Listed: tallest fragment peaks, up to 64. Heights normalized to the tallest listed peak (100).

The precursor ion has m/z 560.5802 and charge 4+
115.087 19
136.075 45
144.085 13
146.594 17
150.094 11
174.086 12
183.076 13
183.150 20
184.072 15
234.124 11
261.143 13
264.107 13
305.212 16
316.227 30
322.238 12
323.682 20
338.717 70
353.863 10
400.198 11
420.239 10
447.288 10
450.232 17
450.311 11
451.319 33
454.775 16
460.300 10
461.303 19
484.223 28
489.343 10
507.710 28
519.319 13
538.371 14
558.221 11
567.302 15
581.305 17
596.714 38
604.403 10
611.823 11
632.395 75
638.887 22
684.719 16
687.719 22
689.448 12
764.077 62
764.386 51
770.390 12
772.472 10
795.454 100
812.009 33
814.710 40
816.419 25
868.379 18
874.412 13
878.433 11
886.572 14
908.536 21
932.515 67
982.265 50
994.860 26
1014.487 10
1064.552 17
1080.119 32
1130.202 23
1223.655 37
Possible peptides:
  [TMTpro]-DVLYLMNSIPLPQK[TMTpro] (high, 99%)
PTMs: a TMTpro tag on the N-terminus and a TMTpro tag on K14
Chemical formula: C91[13C]14H173N19[15N]4O27S
Error: -1.2 ppm
Explained intensity: 26%
Bond coverage: 7 of 13
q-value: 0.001
Protein match: Intermembrane lipid transfer protein VPS13C (VPS13C, Q709C8)
Measured neutral mass: 2238.292 Da
Residues whose order the peaks leave open: V2-L3, M6-I9, P10-L11, P12-Q13
Peak assignments:
y1 451.319
y3 2+ 338.717
y5 886.572
b1 420.239
b3 632.395
b4 795.454
b5 908.536
a3 604.403
Y immonium 136.075
cleaved tag 305.212

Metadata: Source organism: Homo sapiens. Experimental condition: run type: fraction series; material: spinal cord tissue; extract: high-pH reversed-phase peptide fraction; fraction: 43. Proteins were subjected to digestion with trypsin. Acquisition details: instrument Orbitrap Astral, fragmentation HCD.